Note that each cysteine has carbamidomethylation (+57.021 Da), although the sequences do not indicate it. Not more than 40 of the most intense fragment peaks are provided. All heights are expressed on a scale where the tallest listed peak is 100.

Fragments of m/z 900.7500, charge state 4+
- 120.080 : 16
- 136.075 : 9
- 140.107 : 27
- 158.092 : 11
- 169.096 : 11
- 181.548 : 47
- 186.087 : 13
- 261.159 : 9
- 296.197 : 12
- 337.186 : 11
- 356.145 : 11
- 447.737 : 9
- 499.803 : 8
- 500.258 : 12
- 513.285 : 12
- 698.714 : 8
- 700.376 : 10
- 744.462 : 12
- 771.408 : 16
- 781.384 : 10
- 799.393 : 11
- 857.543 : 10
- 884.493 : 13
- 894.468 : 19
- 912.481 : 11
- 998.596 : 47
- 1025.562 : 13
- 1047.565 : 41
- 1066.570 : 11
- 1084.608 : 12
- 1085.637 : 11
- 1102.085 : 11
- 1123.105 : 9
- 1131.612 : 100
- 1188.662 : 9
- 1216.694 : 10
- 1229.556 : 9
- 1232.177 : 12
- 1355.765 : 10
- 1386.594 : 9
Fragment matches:
500.258  y4+
700.376  y6+ +SL
771.408  y7+ +A
884.493  y8+ +L
1084.608  y10+ +SL
1355.765  y12+ +SK[+56.0262]
1047.565  y19++
698.714  y19+++
1131.612  y21++ +PA
186.087  b2+ +NA
799.393  b8+
912.481  b9+ +L
1025.562  b10+ +L
1123.105  y21-NH3++
781.384  b8-H2O+
894.468  b9-H2O+
158.092  a2+
169.096  PA internal
337.186  PAPA internal
Call: NAAQELATLLLSLPAPASVQQQSK[+56.0262]SLLASLHTSR (prob. 40%); or anything else (prob. 60%)
Observed mass: 3598.971 Da

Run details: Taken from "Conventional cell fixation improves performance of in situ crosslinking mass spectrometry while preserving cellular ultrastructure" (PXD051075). Species listed for the study: Escherichia coli and Homo sapiens. Recorded for this sample: strain: A549; material: cells; treatment: 4% formaldehyde fixation; dose: 1 mM labeling reagent; time: 30 min labeling; medium: Ham's F-12K with 10% FBS. Digestion was done with trypsin. These are HCD spectra acquired on Orbitrap Eclipse.